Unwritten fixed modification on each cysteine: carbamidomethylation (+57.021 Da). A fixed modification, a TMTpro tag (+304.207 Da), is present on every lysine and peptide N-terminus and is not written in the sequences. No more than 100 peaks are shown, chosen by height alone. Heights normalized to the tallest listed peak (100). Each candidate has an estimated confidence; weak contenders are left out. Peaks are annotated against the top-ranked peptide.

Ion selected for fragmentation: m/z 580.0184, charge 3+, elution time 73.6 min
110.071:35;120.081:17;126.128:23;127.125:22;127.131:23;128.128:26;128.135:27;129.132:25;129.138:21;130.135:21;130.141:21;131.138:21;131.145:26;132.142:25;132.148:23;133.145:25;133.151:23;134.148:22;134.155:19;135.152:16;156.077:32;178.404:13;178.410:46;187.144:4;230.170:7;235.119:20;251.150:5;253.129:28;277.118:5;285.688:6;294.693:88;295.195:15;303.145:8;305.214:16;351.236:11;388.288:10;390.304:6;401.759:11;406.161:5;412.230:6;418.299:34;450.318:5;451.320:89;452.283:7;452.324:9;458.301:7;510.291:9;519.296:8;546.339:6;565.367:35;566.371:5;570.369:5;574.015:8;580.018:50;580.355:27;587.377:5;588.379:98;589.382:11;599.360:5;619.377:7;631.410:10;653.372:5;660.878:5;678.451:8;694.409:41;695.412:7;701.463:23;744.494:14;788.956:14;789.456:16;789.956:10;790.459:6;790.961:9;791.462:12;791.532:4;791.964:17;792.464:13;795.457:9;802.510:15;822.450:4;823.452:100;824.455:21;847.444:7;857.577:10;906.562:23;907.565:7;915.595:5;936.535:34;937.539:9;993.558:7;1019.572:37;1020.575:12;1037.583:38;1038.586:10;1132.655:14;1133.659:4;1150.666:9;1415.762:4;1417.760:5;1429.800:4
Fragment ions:
mz,ion
451.32,y1 +K
588.38,y2 +H
294.69,y2++
701.46,y3 +L
351.24,y3++
802.51,y4 +T
401.76,y4++
915.60,y5 +L
458.30,y5++
660.88,y8++ +FEE
418.30,b1 +I
565.37,b2 +F
694.41,b3 +E
823.45,b4 +E
936.54,b5 +L
1037.58,b6 +T
1150.67,b7 +L
570.37,y2-H2O
1019.57,b6-H2O
1132.66,b7-H2O
390.30,a1
795.46,a4
574.02,precursor-H2O+++
580.02,precursor+++
251.15,internal-LH
277.12,internal-FE
406.16,internal-FEE
110.07,imm. H
120.08,imm. F
305.21,intact tag
126.13,reporter ion
127.13,reporter ion
127.13,reporter ion
128.13,reporter ion
128.14,reporter ion
129.13,reporter ion
129.14,reporter ion
130.14,reporter ion
130.14,reporter ion
131.14,reporter ion
131.15,reporter ion
132.14,reporter ion
132.15,reporter ion
133.15,reporter ion
133.15,reporter ion
134.15,reporter ion
134.16,reporter ion
135.15,reporter ion
295.20,y2++ isotope
452.32,y1 isotope
566.37,b2 isotope
580.36,precursor+++ isotope
589.38,y2 isotope
695.41,b3 isotope
824.46,b4 isotope
937.54,b5 isotope
1020.58,b6-H2O isotope
1038.59,b6 isotope
1133.66,b7-H2O isotope
Match: IFEELTLHK (confidence 0.99)
Formula: C69[13C]14H134N14[15N]4O21; Monoisotopic mass: 1737.0322 Da; Precursor mass error: +0.7 ppm; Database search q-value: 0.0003; Protein: Kelch-like ECH-associated protein 1 (KEAP1, Q14145); Taxon: Homo sapiens; Measured neutral mass: 1737.033 Da

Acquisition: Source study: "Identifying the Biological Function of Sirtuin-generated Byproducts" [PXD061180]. Organism: Homo sapiens. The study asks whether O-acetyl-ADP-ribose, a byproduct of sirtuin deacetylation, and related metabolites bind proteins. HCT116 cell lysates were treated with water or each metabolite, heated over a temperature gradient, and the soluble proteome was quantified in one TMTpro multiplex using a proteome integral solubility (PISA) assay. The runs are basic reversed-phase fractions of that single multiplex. The sample: strain: HCT116; material: cell lysate; extract: soluble fraction after 48-58 °C heat gradient; multiplexed treatments: water control, O-acetyl-ADP-ribose, ADP-ribose, nicotinamide, NAD, AMP (1 mM each). The proteins had been digested by trypsin. Which instrument and fragmentation? Orbitrap Fusion Lumos and HCD.